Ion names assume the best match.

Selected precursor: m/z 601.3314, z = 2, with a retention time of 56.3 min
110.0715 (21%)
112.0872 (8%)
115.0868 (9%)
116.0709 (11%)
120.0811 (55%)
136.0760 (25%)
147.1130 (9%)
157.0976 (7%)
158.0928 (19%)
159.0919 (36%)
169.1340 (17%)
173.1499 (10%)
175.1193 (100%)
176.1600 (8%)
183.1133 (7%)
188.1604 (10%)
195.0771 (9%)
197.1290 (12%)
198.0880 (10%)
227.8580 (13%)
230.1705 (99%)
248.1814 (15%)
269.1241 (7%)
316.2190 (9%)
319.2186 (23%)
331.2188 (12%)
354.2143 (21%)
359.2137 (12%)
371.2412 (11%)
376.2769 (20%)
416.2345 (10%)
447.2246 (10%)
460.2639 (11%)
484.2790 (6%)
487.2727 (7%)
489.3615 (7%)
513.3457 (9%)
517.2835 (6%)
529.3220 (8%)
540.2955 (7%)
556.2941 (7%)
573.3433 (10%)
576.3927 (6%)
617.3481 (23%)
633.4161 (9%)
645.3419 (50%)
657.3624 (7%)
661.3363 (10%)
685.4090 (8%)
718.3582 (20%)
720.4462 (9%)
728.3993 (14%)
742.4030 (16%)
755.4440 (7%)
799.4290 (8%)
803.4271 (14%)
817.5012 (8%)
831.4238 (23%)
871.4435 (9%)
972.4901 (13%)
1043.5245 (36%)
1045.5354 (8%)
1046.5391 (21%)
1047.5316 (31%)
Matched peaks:
y1 +R	175.1193
y3 +PV	371.2412
y6 +GQW	742.4030
y7 +E	871.4435
b1 +[+229.1629]-T	331.2188
b2 +E	460.2639
b3 +G	517.2835
b4 +Q	645.3419
b5 +W	831.4238
y1-NH3	158.0928
y3-NH3	354.2143
y4-NH3	540.2955
a4	617.3481
a5	803.4271
imm(R-NH3)	112.0872
imm(W)	159.0919
tag ion	230.1705
Rank 1: [+229.1629]-TEGQWPVR - very high, 99%
Modifications: a TMT 6/10/11-plex tag on the N-terminus
Molecular formula: C51[13C]4H85N14[15N]O15
Error: +2.4 ppm
Protein match: Probable cytochrome P450 12c1, mitochondrial (Cyp12c1, Q9VVR9)
Neutral mass: 1200.648 Da
Residues the ladder does not order: P6-V7

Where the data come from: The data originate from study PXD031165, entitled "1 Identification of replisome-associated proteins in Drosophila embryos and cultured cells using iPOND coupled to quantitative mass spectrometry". The material is from Drosophila melanogaster. Recorded for this sample: extract: iPOND streptavidin pull-down of EdU-labelled nascent chromatin; multiplexed conditions: EdU pulse and thymidine chase replicates. The digest was prepared with trypsin. Which fragmentation method? HCD.